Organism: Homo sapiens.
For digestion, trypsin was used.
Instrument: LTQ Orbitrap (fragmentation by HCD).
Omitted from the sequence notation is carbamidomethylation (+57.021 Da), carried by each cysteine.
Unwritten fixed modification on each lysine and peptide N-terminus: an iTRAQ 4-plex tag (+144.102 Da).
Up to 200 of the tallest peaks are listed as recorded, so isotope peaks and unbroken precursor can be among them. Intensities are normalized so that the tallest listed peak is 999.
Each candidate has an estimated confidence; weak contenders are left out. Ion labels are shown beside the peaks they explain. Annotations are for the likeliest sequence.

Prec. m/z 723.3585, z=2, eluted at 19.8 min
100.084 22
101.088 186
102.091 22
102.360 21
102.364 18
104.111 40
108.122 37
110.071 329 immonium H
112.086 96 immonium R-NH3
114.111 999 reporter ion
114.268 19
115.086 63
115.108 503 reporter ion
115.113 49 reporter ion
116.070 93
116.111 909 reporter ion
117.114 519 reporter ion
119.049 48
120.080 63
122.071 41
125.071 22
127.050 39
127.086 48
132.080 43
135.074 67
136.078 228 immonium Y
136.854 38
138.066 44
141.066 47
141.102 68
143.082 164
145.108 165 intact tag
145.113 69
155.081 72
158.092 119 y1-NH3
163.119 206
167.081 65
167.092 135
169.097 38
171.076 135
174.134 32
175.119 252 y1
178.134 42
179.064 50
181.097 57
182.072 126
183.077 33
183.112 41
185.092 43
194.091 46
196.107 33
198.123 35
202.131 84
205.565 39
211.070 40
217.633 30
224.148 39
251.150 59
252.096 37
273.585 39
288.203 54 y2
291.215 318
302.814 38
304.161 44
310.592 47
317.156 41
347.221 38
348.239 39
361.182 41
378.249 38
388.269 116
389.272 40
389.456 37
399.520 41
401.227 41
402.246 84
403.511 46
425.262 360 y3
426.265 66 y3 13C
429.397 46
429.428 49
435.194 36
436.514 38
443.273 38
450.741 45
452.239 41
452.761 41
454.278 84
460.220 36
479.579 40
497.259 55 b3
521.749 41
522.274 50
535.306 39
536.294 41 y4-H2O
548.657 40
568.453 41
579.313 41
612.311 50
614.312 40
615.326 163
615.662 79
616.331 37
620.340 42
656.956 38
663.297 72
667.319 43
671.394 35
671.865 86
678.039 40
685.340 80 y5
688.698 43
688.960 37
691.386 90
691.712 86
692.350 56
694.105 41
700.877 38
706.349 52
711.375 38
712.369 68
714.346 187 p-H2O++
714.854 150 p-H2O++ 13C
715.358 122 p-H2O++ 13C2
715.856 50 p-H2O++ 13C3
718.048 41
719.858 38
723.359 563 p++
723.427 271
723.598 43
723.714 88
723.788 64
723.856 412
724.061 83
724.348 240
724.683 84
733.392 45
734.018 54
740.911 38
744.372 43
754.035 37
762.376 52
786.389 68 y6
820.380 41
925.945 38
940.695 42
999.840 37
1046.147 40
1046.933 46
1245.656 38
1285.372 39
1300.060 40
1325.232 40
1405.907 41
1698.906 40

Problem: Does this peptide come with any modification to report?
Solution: No, nothing to report.

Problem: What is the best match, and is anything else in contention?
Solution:
1. HTNYTMEHIR: confident